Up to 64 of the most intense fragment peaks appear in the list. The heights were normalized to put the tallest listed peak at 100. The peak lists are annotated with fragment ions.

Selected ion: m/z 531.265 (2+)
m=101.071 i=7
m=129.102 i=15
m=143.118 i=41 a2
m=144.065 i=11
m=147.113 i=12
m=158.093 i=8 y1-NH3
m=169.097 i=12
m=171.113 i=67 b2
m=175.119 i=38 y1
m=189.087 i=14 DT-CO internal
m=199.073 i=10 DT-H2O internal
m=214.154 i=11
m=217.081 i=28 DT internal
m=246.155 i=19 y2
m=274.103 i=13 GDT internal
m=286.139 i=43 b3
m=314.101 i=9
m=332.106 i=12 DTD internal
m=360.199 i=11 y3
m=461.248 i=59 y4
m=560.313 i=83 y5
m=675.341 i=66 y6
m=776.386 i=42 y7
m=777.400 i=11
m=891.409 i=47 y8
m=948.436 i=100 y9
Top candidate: LGDTDVTNAR
Estimated confidence: 99%
Molecular formula: C42H72N14O18
Explained intensity: 89%
Backbone bonds with an ion: 9 of 9
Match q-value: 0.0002
Stretches of unproven order: none

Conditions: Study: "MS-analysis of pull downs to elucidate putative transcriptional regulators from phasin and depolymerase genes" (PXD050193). Source species: Cupriavidus necator H16. The digestion used trypsin. Mass spectrometer used: Q Exactive HF. Fragments with a clear isotope pattern were recalculated as singly charged ions.